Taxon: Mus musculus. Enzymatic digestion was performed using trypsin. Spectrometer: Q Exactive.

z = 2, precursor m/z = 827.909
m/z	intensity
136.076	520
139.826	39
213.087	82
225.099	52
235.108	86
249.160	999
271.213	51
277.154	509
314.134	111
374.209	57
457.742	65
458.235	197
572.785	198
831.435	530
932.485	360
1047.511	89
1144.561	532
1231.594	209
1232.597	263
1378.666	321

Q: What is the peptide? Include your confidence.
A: YIFSPDTPYISHSK
Match confidence: secure, 99%

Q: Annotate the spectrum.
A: 249.160 -> a2; 1144.561 -> y10; 831.435 -> y7; 136.076 -> immonium Y; 277.154 -> b2; 932.485 -> y8; 1378.666 -> y12; 1232.597 -> y11 iso1; 1231.594 -> y11; 572.785 -> y10 2+; 458.235 -> y4; 314.134 -> int. PDT; 1047.511 -> y9; 235.108 -> int. FS; 213.087 -> int. PD; 457.742 -> y8-H2O 2+; 374.209 -> int. PYI; 225.099 -> int. SH